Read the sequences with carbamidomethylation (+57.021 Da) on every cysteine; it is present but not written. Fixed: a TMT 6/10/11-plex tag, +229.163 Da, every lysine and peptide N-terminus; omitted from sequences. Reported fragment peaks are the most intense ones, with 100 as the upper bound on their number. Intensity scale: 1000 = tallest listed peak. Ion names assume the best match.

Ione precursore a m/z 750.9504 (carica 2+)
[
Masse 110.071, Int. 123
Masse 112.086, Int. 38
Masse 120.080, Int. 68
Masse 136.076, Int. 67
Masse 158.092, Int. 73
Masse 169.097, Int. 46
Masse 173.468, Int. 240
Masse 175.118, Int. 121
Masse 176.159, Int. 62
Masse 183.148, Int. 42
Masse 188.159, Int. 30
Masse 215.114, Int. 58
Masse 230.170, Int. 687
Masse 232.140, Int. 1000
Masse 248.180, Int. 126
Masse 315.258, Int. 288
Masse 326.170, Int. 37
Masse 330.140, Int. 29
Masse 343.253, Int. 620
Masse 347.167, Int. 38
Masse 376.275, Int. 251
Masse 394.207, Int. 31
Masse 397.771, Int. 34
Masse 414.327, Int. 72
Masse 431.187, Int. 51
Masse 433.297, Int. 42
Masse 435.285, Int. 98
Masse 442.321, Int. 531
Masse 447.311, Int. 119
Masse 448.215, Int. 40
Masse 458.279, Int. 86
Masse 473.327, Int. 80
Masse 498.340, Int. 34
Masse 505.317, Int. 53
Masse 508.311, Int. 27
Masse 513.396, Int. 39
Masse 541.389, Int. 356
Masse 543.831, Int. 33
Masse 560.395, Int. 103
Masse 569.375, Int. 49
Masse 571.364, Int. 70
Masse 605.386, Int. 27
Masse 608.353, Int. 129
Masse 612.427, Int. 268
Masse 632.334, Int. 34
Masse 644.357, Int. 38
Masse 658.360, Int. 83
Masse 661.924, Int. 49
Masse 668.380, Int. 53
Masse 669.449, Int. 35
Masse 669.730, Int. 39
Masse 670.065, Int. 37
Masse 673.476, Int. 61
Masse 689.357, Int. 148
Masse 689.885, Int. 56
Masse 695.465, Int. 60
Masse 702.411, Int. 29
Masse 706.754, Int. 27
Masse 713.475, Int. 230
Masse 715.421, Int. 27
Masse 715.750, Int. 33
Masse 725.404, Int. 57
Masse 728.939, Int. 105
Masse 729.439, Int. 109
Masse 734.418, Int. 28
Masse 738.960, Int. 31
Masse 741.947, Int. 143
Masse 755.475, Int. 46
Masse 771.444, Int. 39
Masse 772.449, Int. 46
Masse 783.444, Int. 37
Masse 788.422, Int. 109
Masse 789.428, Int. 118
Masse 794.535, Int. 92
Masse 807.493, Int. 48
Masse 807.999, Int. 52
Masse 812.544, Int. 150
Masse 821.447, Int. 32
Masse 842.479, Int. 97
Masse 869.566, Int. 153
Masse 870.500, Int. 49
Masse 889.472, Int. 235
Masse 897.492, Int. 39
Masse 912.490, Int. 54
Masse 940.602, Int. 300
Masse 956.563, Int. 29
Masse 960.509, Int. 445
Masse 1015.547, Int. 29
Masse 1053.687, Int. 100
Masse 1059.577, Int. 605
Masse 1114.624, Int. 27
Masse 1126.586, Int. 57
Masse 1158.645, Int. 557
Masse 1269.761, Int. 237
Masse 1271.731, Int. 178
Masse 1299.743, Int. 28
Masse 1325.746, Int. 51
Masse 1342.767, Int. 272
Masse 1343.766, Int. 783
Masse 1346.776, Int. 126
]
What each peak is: 112.086 is Imm-R-17, 158.092 is y1-17, 175.118 is y1, 215.114 is y2-17, 230.170 is tag ion, 232.140 is y2, 315.258 is a1, 330.140 is y3-17, 343.253 is b1, 347.167 is y3, 414.327 is a2, 431.187 is y4-17, 442.321 is b2, 448.215 is y4, 513.396 is a3, 541.389 is b3, 612.427 is b4, 632.334 is y6, 689.357 is y7, 695.465 is b5-18, 713.475 is b5, 741.947 is prec-18^2, 788.422 is y8, 794.535 is b6-18, 812.544 is b6, 869.566 is b7, 889.472 is y9, 940.602 is b8, 960.509 is y10, 1053.687 is b9, 1059.577 is y11, 1158.645 is y12, 1269.761 is b11
Candidate: LVVATVGAITDGR
How sure: 0.99
Elemental formula: C63[13C]4H118N17[15N]O20
Theoretical neutral mass: 1499.8874 Da
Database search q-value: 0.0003
Species: Chaetomium thermophilum
Observed mass: 1499.886 Da

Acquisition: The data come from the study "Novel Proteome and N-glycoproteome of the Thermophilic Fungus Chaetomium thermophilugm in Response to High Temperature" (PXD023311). The sample was taken from Thermochaetoides thermophila. Sample details: strain: CGMCC 3.17990; material: mycelium; medium: CCM medium; time: 3 days growth; temperature: 30, 50 and 55 °C mixed in one TMT set; fraction: 7. Proteins were subjected to digestion with trypsin. Tandem mass spectra were obtained on Q Exactive Plus by means of HCD fragmentation.